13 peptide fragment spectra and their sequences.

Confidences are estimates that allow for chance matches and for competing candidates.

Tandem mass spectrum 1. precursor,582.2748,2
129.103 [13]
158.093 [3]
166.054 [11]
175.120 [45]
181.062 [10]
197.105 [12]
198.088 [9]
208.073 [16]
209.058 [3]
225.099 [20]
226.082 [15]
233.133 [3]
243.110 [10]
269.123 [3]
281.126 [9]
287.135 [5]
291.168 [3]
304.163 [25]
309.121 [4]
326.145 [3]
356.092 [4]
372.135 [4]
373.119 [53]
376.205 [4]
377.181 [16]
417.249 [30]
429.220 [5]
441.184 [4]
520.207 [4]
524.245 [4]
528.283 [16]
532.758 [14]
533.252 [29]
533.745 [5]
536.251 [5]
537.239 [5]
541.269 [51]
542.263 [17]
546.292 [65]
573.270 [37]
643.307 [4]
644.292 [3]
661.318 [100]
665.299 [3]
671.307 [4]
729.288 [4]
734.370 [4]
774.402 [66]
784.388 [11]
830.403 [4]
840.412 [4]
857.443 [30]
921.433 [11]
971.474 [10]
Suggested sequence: QNM[+15.9949]LDEIER (very strong)
Molecular formula: C46H78N14O19S
Backbone bonds with an ion: 7 of 8
Peak annotations: {"y5": 661.318, "y6": 774.402, "y4": 546.292, "b3-NH3": 373.119, "y1": 175.120, "precursor-H2O 2+": 573.270, "y3": 417.249, "y7-CH4SO": 857.443, "y2": 304.163, "b2-H2O": 225.099, "y4-H2O": 528.283, "b2-NH3": 226.082, "y7": 921.433, "b2": 243.110, "y2-NH3": 287.135, "y5-H2O": 643.307, "b6-H2O": 729.288, "b3-H2O": 372.135, "b3-CH4SO": 326.145, "y5-NH3": 644.292, "y1-NH3": 158.093}

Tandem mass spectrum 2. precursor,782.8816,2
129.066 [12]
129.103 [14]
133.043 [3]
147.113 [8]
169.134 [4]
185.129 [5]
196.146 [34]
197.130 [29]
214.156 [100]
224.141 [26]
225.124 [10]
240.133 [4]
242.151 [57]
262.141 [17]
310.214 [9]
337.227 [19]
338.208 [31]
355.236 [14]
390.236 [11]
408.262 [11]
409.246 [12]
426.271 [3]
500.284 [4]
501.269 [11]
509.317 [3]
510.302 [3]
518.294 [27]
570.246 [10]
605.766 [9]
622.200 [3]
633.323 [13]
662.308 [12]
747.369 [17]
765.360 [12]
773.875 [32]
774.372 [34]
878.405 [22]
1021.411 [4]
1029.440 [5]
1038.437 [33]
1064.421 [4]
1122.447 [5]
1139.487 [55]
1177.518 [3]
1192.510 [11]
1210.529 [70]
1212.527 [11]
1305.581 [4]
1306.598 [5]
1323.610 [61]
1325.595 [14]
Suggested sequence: QIIATC[+57.0215]MNDQKDK (very strong)
Molecular formula: C63H109N19O23S2
Backbone bonds with an ion: 11 of 12
Peak annotations: {"a2": 214.156, "y10": 1210.529, "y11": 1323.610, "b2": 242.151, "y9": 1139.487, "precursor-NH3 2+": 774.372, "y8": 1038.437, "precursor-H2O 2+": 773.875, "b3-NH3": 338.208, "y4": 518.294, "b2-H2O": 224.141, "y7": 878.405, "b3-H2O": 337.227, "y6": 747.369, "y2": 262.141, "b3": 355.236, "y1-H2O": 129.103, "y5": 633.323, "b4-NH3": 409.246, "y11 2+": 662.308, "b4-H2O": 408.262, "y3": 390.236, "y4-NH3": 501.269, "y10-H2O": 1192.510, "y9 2+": 570.246, "b2-NH3": 225.124, "y10 2+": 605.766, "y1": 147.113, "int(IA)": 185.129, "y4-H2O": 500.284, "y8-NH3": 1021.411, "b4": 426.271, "imm. C(cam)": 133.043}

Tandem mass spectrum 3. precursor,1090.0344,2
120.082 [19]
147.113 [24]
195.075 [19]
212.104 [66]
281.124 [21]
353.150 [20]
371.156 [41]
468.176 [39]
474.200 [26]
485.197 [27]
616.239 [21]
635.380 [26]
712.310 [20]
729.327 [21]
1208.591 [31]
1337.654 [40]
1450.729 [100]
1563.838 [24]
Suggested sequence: NPSADMLLEESELDFDLIK (strong)
Molecular formula: C95H151N21O35S
Backbone bonds with an ion: 8 of 18
Peak annotations: {"y12": 1450.729, "b2": 212.104, "int(PSAD)": 371.156, "y11": 1337.654, "b5-NH3": 468.176, "y10": 1208.591, "b5": 485.197, "y5": 635.380, "y1": 147.113, "y13": 1563.838, "b7": 729.327, "b3-H2O": 281.124, "b6": 616.239, "b7-NH3": 712.310, "b4-NH3": 353.150, "imm. F": 120.082, "b2-NH3": 195.075}

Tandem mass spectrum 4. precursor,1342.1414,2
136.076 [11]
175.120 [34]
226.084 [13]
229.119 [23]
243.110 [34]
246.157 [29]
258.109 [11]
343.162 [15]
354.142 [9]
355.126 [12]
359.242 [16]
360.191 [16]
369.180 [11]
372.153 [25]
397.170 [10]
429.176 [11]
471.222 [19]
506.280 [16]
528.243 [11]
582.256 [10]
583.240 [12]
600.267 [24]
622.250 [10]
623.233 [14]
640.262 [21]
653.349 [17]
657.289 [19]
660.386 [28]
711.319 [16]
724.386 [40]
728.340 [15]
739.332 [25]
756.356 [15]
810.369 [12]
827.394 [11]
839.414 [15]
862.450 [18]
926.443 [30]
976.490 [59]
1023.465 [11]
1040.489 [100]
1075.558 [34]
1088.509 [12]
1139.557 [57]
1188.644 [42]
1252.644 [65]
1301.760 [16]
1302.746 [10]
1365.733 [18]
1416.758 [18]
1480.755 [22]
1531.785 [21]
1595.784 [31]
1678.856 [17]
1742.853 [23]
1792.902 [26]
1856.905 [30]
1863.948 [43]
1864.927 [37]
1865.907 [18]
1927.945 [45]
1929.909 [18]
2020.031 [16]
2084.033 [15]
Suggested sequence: VENQEGVANFDDILVNSDAFM[+15.9949]IAR (very strong)
Molecular formula: C115H179N31O41S
Backbone bonds with an ion: 22 of 23
Peak annotations: {"y9": 1040.489, "y11": 1252.644, "y9-CH4SO": 976.490, "y10": 1139.557, "y17": 1927.945, "y11-CH4SO": 1188.644, "y6": 724.386, "y10-CH4SO": 1075.558, "y1": 175.120, "int(NQ)": 243.110, "y14": 1595.784, "y16": 1856.905, "y8": 926.443, "y2": 246.157, "y6-CH4SO": 660.386, "y16-CH4SO": 1792.902, "b7-NH3": 739.332, "int(ENQ)": 372.153, "b5": 600.267, "b2": 229.119, "y15": 1742.853, "y13": 1480.755, "y14-CH4SO": 1531.785, "b6-NH3": 640.262, "b4": 471.222, "b6": 657.289, "y12": 1365.733, "y8-CH4SO": 862.450, "y13-CH4SO": 1416.758, "y15-CH4SO": 1678.856, "y5": 653.349, "y3": 359.242, "y4": 506.280, "y19-CH4SO": 2020.031, "y19": 2084.033, "y7": 839.414, "b3": 343.162, "b7": 756.356, "b5-NH3": 583.240, "b8-NH3": 810.369, "b10": 1088.509, "b8": 827.394, "int(QE)": 258.109, "y9-NH3": 1023.465, "int(NQEG)": 429.176, "b5-H2O": 582.256, "int(ENQ-H2O)": 354.142}

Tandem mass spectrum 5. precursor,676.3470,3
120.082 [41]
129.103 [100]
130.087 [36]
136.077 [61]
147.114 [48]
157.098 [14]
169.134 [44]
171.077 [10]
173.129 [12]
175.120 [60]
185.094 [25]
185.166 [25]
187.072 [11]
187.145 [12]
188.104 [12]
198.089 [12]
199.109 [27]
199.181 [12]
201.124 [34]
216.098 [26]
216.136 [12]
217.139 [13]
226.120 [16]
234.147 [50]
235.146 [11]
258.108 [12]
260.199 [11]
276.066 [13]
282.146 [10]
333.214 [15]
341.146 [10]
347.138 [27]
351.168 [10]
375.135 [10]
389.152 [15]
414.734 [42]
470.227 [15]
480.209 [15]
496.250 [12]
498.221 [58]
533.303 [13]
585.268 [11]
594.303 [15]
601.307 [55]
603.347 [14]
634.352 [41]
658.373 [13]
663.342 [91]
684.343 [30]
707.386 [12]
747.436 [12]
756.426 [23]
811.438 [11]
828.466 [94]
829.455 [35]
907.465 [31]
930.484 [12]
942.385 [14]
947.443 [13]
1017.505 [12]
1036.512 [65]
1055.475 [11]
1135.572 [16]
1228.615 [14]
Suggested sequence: LMGEATVPPSSEPQNGVVSK (strong)
Molecular formula: C86H143N23O31S
Backbone bonds with an ion: 7 of 19
Peak annotations: {"y1-H2O": 129.103, "y8": 828.466, "y13 2+": 663.342, "int(PPSSE)": 498.221, "y2": 234.147, "y1": 147.114, "y8 2+": 414.734, "y1-NH3": 130.087, "b7-H2O": 684.343, "int(MGEA)": 389.152, "y3": 333.214, "y12": 1228.615, "y6": 603.347, "a2": 217.139, "y2-H2O": 216.136, "int(GEA)": 258.108, "int(PQNGV)": 496.250, "b6-H2O": 585.268, "y8-NH3": 811.438, "int(PPS)": 282.146}

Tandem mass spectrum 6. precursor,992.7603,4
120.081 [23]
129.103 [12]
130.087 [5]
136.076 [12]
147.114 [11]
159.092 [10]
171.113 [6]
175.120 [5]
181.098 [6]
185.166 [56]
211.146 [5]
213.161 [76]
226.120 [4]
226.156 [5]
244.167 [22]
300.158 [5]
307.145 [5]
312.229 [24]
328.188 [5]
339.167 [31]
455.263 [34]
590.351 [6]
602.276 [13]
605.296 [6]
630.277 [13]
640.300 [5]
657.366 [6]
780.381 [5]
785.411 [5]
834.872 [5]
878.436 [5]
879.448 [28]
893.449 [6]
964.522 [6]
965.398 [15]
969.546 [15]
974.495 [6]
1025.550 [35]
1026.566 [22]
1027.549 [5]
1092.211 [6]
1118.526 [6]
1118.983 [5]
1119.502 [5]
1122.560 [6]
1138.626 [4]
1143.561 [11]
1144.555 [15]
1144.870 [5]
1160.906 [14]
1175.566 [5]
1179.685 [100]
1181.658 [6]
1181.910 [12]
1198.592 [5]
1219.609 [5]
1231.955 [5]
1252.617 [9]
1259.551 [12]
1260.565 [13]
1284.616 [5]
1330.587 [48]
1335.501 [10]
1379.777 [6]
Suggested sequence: VLVLDGVIQLTERDEC[+57.0215]AYQEM[+15.9949]ITHLPLC[+57.0215]SIPNPK (strong)
Molecular formula: C173H283N45O55S3
Backbone bonds with an ion: 11 of 33
Peak annotations: {"b2": 213.161, "a2": 185.166, "y9": 1025.550, "y4": 455.263, "b3": 312.229, "y2": 244.167, "y19 2+": 1144.555, "y30 3+": 1181.910, "imm. Y": 136.076, "y1-H2O": 129.103, "y1": 147.114, "y29 3+": 1143.561, "y32 3+": 1252.617, "y31 3+": 1219.609, "y6 2+": 328.188, "y1-NH3": 130.087, "y2-H2O": 226.156, "y10": 1138.626}

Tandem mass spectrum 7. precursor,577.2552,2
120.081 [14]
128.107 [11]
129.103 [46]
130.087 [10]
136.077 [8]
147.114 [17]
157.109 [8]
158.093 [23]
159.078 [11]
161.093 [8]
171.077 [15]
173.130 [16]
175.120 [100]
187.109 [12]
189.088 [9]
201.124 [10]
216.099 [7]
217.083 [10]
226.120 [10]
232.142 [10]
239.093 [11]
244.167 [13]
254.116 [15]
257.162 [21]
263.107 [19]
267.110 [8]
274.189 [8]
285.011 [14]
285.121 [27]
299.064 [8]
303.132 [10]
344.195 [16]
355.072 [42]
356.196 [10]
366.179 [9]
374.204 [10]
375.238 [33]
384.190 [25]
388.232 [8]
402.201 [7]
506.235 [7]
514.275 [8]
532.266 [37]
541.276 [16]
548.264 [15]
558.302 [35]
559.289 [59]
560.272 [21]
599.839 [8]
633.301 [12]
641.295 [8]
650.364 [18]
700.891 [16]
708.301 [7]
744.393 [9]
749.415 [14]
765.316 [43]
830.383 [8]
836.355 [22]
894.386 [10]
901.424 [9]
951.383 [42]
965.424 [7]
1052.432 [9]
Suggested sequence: STANM[+15.9949]TPMER (strong)
Molecular formula: C44H76N14O18S2
Backbone bonds with an ion: 4 of 9
Peak annotations: {"y1": 175.120, "y1-NH3": 158.093, "b2-H2O": 171.077, "y5": 633.301, "y7": 894.386, "b2": 189.088, "y8-CH4SO": 901.424, "y1-H2O": 157.109, "y7-CH4SO": 830.383, "a2": 161.093, "y8": 965.424}

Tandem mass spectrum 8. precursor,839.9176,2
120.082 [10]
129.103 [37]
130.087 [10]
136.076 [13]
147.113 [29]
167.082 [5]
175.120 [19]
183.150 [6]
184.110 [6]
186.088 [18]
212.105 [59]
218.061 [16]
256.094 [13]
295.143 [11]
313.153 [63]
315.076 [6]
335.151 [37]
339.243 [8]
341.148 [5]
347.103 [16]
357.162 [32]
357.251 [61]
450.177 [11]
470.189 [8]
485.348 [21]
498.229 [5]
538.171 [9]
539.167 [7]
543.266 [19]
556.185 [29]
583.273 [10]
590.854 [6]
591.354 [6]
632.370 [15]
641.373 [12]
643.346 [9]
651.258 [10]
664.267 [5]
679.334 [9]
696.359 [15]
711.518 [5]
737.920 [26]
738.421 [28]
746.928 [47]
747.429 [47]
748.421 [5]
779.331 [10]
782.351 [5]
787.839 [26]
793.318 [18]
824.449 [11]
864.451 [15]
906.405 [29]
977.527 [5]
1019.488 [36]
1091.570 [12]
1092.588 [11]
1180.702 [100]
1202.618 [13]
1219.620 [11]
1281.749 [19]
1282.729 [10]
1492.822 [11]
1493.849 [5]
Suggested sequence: GC[+57.0215]ELQNLSLEEMKK (strong)
Molecular formula: C69H119N19O25S2
Backbone bonds with an ion: 7 of 13
Peak annotations: {"y1-H2O": 129.103, "y1": 147.113, "b2": 218.061, "b3": 347.103, "y7": 864.451, "y10-NH3": 1202.618, "y9": 1091.570, "y10": 1219.620, "y1-NH3": 130.087, "y8": 977.527}

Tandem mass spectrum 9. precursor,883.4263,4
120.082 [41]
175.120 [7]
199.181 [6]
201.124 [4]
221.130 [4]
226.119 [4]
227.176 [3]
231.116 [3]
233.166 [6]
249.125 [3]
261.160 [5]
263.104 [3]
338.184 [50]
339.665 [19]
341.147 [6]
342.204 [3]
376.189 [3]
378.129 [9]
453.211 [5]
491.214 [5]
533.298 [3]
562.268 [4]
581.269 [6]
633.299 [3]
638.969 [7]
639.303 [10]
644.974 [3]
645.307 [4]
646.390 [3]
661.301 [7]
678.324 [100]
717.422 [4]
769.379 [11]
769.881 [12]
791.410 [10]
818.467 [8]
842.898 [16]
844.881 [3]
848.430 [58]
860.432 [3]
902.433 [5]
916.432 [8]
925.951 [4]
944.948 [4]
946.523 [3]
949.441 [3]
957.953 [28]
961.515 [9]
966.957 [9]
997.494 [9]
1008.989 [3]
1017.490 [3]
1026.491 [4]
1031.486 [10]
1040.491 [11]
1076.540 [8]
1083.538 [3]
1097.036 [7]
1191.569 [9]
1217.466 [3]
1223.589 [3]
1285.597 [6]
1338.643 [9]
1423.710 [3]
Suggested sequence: ILDFFSHHPESLNM[+15.9949]FTFLFDDIGIPQDYR (very strong)
Molecular formula: C165H232N38O47S
Backbone bonds with an ion: 22 of 28
Peak annotations: {"y5": 678.324, "y7": 848.430, "y2": 338.184, "imm. F": 120.082, "b16-H2O 2+": 957.953, "y5 2+": 339.665, "b14 2+": 842.898, "b13 2+ iso1": 769.881, "b13 2+": 769.379, "b17 2+": 1040.491, "b17-H2O 2+": 1031.486, "y6": 791.410, "b8": 997.494, "y8": 961.515, "b16 2+": 966.957, "y10": 1191.569, "int(FDD)": 378.129, "y11": 1338.643, "b15 2+": 916.432, "y9": 1076.540, "y5-NH3": 661.301, "b18 2+": 1097.036, "y1": 175.120, "y4": 581.269, "int(PQD)": 341.147, "b21 2+": 1285.597, "int(FL-CO)": 233.166, "a2": 199.181, "int(LFDD)": 491.214, "int(FL)": 261.160, "y3": 453.211, "int(SL)": 201.124, "int(PQ)": 226.119, "b16 3+ iso1": 645.307, "int(FT-CO)": 221.130, "b14 3+": 562.268, "int(DF)": 263.104, "int(FT)": 249.125, "b3": 342.204, "int(FT-H2O)": 231.116, "int(LDF)": 376.189, "b10": 1223.589, "b16 3+": 644.974, "b12": 1423.710, "b2": 227.176, "b7": 860.432}

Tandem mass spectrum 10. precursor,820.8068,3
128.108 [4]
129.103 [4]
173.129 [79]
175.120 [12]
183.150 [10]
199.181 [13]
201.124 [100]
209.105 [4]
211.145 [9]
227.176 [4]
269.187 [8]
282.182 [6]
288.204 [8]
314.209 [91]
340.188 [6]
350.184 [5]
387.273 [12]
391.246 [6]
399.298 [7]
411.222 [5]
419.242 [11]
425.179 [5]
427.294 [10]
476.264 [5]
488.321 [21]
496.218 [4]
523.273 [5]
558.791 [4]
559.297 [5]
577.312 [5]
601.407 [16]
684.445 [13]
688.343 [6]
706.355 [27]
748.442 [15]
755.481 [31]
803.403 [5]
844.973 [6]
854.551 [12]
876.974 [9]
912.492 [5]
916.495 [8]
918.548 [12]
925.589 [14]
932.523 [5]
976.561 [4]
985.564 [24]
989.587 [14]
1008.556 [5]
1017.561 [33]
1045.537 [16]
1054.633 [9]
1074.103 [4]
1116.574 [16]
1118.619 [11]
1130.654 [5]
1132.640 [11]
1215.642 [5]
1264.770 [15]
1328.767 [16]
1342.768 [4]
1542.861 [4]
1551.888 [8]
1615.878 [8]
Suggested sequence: TVLIPIAHGTEPLEAVAM[+15.9949]ITVLR (very strong)
Molecular formula: C111H190N28O32S
Backbone bonds with an ion: 16 of 22
Peak annotations: {"b2": 201.124, "b3": 314.209, "a2": 173.129, "y19 2+": 1017.561, "y7-CH4SO": 755.481, "y19-CH4SO 2+": 985.564, "y4": 488.321, "y5": 601.407, "y12": 1328.767, "y6": 748.442, "y12-CH4SO": 1264.770, "y9-CH4SO": 925.589, "y9": 989.587, "int(LI-CO)": 199.181, "y6-CH4SO": 684.445, "y8": 918.548, "y1": 175.120, "y3": 387.273, "y8-CH4SO": 854.551, "y10": 1118.619, "int(PIAH)": 419.242, "b11": 1132.640, "b4": 427.294, "int(IP-CO)": 183.150, "y16 2+": 876.974, "int(IP)": 211.145, "y10-CH4SO": 1054.633, "y2": 288.204, "y15": 1615.878, "y15-CH4SO": 1551.888, "a4": 399.298, "y16-CH4SO 2+": 844.973, "int(EPL)": 340.188, "int(PIA)": 282.182, "y19-H2O 2+": 1008.556, "int(PIAHG)": 476.264, "y21 2+": 1130.654, "int(PIAHGT)": 577.312, "int(HGTE)": 425.179, "y17 2+": 912.492, "y20 2+": 1074.103, "int(LI)": 227.176, "b13": 1342.768, "int(AH)": 209.105, "b15": 1542.861}

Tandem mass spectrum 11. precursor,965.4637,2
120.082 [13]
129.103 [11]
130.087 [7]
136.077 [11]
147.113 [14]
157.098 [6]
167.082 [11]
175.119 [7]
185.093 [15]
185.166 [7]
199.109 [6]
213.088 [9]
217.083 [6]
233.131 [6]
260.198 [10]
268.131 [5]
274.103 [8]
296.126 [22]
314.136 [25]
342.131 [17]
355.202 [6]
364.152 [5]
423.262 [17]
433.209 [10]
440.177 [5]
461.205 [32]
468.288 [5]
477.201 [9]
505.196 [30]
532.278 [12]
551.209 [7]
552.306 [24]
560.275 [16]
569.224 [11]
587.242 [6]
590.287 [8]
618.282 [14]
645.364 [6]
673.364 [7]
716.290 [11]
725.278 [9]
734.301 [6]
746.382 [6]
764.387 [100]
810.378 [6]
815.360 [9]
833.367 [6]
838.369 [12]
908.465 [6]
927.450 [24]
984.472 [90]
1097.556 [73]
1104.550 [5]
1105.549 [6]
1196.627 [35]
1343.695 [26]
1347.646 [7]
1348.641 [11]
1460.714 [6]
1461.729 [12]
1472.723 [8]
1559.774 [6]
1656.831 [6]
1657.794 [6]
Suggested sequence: GDTPSEFVLGYPDEYIK (very strong)
Molecular formula: C89H128N18O30
Backbone bonds with an ion: 13 of 16
Peak annotations: {"y6": 764.387, "y8": 984.472, "y9": 1097.556, "y10": 1196.627, "int(PSEF)": 461.205, "int(YPDE)": 505.196, "y11": 1343.695, "int(DTP)": 314.136, "y7": 927.450, "y4": 552.306, "int(DTP-H2O)": 296.126, "int(PDE)": 342.131, "y3": 423.262, "int(PSEFV)": 560.275, "int(PS)": 185.093, "int(PDEYI)": 618.282, "y1": 147.113, "imm. F": 120.082, "imm. Y": 136.077, "y1-H2O": 129.103, "b7-H2O": 716.290, "b6-H2O": 569.224, "int(PS-H2O)": 167.082, "y2": 260.198, "b8-H2O": 815.360, "int(PD)": 213.088, "b3": 274.103, "y12": 1472.723, "y1-NH3": 130.087, "y14": 1656.831, "y13": 1559.774, "int(DT)": 217.083, "int(TP)": 199.109, "b7": 734.301, "int(PS-CO)": 157.098, "y6-H2O": 746.382, "b8": 833.367, "b5-H2O": 440.177, "int(SEF)": 364.152}

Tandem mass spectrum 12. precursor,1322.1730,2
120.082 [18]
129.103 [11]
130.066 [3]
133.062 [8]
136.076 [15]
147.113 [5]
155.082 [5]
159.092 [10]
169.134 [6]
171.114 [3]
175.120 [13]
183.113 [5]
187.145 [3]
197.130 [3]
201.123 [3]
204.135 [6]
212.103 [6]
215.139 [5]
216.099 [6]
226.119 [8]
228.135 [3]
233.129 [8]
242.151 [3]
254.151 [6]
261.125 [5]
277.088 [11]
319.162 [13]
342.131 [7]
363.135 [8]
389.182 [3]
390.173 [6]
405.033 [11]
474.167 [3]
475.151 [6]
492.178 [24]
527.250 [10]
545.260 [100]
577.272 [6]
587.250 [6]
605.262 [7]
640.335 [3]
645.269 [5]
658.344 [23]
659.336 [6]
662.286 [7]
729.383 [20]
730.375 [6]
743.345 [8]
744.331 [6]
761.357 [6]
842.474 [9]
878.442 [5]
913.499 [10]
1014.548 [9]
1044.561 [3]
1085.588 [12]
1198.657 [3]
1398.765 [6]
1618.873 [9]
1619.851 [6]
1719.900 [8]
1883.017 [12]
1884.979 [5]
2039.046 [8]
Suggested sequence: NTM[+15.9949]EIGVYTGYSLLATALALPEDGK (very strong)
Molecular formula: C117H187N27O40S
Backbone bonds with an ion: 19 of 24
Peak annotations: {"y5": 545.260, "b4": 492.178, "y6": 658.344, "y7": 729.383, "imm. Y": 136.076, "y3": 319.162, "y11": 1085.588, "y1-H2O": 129.103, "int(M[+15.9949]E)": 277.088, "y9": 913.499, "y5-H2O": 527.250, "y8": 842.474, "y16": 1618.873, "y10": 1014.548, "y20": 2039.046, "b3": 363.135, "y17": 1719.900, "b7-H2O": 743.345, "b5": 605.262, "b6": 662.286, "int(PED)": 342.131, "b2": 216.099, "int(M[+15.9949]EI)": 390.173, "b5-H2O": 587.250, "b7": 761.357, "y2": 204.135, "b7-NH3": 744.331, "b4-NH3": 475.151, "y1": 147.113, "int(SL-H2O)": 183.113, "b4-H2O": 474.167, "int(IG)": 171.114, "y12": 1198.657, "int(SL)": 201.123, "y6-H2O": 640.335}

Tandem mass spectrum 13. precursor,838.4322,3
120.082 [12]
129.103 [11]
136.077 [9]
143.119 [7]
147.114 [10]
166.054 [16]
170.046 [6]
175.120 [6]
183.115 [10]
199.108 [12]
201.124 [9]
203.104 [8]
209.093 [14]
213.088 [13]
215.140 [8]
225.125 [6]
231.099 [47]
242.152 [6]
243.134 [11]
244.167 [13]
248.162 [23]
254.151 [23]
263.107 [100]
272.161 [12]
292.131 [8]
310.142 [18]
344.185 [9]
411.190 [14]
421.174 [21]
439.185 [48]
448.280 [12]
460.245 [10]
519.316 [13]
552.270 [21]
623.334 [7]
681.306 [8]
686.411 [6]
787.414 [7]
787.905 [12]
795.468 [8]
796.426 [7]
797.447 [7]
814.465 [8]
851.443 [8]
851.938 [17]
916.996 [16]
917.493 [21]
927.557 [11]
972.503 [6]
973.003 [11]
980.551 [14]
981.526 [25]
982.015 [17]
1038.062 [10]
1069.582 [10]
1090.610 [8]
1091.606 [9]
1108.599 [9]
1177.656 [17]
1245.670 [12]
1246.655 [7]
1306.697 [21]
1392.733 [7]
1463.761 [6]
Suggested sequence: [-17.0265]-QPTELELQQAFHQGQYIASITK (very strong)
Molecular formula: C113H173N29O36
Backbone bonds with an ion: 16 of 21
Peak annotations: {"b4": 439.185, "int(TE)": 231.099, "y17 2+": 981.526, "y2": 248.162, "int(IAS-H2O)": 254.151, "y16 2+ iso1": 917.493, "b4-H2O": 421.174, "b5": 552.270, "b3": 310.142, "y15-NH3 2+": 851.938, "y16 2+": 916.996, "a4": 411.190, "b2": 209.093, "y9": 980.551, "int(TE-H2O)": 213.088, "y5": 519.316, "imm. F": 120.082, "y14-NH3 2+": 787.905, "int(PT)": 199.108, "y4": 448.280, "y11": 1245.670, "int(IAS)": 272.161, "y17-NH3 2+": 973.003, "y1-H2O": 129.103, "int(EL)": 243.134, "y18 2+": 1038.062, "int(SI-H2O)": 183.115, "y1": 147.114, "int(TEL)": 344.185, "int(SI)": 201.124, "y10-H2O iso1": 1091.606, "imm. Y": 136.077, "y10": 1108.599, "y15-H2O 2+": 851.443, "b6": 681.306, "y7": 795.468, "y10-H2O": 1090.610, "int(IT)": 215.140, "b3-H2O": 292.131, "int(TE-CO)": 203.104, "y14-H2O 2+": 787.414, "y14 2+": 796.426, "y11 2+": 623.334, "y12": 1392.733, "y13": 1463.761, "y17-H2O 2+": 972.503, "int(LQ)": 242.152, "int(EL-H2O)": 225.125}

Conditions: Origin (species): Arabidopsis thaliana. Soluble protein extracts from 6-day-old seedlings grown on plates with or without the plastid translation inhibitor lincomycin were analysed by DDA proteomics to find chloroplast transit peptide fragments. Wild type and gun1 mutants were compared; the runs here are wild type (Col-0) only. Peptides were generated by digestion with trypsin. The spectra were recorded on Q Exactive.